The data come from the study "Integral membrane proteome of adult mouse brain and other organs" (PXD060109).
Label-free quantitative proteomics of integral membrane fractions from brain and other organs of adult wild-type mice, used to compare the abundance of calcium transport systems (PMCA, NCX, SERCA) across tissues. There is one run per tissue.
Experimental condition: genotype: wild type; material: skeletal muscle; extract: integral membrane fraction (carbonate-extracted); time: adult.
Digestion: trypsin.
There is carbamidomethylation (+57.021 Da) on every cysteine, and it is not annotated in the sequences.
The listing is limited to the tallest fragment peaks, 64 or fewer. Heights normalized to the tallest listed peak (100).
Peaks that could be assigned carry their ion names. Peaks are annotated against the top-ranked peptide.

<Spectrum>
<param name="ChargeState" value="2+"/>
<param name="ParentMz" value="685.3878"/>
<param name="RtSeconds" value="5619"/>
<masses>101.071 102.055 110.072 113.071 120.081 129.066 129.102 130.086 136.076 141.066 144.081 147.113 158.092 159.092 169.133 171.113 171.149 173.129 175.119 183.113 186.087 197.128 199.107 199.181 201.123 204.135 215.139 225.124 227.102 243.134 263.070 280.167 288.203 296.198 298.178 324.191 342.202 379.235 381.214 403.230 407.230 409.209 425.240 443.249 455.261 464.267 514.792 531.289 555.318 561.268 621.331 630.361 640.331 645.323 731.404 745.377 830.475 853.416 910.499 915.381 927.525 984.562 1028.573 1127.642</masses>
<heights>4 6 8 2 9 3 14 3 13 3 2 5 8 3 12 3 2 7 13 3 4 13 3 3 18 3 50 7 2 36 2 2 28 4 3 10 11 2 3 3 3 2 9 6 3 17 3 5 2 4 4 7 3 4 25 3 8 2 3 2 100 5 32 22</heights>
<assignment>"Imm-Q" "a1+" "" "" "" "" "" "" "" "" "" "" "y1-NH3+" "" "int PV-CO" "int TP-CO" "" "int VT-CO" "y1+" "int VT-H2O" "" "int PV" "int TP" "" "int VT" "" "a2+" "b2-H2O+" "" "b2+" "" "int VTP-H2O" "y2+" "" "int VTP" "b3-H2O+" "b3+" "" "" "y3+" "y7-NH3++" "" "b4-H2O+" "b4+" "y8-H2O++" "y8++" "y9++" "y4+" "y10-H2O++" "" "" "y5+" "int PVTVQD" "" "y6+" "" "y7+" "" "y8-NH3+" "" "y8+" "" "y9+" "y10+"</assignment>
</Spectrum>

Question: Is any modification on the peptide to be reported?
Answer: None to report.

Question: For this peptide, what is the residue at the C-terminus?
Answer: Residue: arginine (R).

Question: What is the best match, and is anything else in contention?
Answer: EIVTPVTVQDLR 99%

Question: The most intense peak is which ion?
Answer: Assignment for m/z 927.525: y8+, i.e. the last 8 residues (PVTVQDLR), charge 1+.

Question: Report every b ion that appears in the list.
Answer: b2, b3 and b4.